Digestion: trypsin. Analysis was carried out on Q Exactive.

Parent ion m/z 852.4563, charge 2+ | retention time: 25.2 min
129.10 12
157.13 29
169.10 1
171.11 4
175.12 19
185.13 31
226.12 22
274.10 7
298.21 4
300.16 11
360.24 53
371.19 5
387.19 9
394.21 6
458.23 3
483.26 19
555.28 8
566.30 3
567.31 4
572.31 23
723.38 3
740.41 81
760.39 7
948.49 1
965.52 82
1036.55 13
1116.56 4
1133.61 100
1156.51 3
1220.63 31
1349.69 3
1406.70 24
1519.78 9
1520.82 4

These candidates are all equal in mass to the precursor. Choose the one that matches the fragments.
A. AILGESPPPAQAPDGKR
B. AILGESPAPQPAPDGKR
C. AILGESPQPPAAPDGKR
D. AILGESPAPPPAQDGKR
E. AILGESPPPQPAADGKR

B, sequence AILGESPAPQPAPDGKR. In terms of matched b and y ions, the counts are 13 for A, 16 for B, 13 for C, 14 for D and 12 for E.

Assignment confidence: secure, 99%
Annotated peaks:
157.13	a2
169.10	internal PA
171.11	internal LG
175.12	y1
185.13	b2
226.12	internal PQ
274.10	internal GES
298.21	b3
300.16	internal LGE
360.24	y3
387.19	internal LGES
394.21	internal PAPQ
458.23	y4-NH3
483.26	y9²⁺
555.28	y5-NH3
566.30	internal PAPDGK
567.31	y11²⁺
572.31	y5
723.38	y7-NH3
740.41	y7
760.39	y15²⁺
948.49	y9-NH3
965.52	y9
1036.55	y10
1133.61	y11
1220.63	y12
1349.69	y13
1406.70	y14
1519.78	y15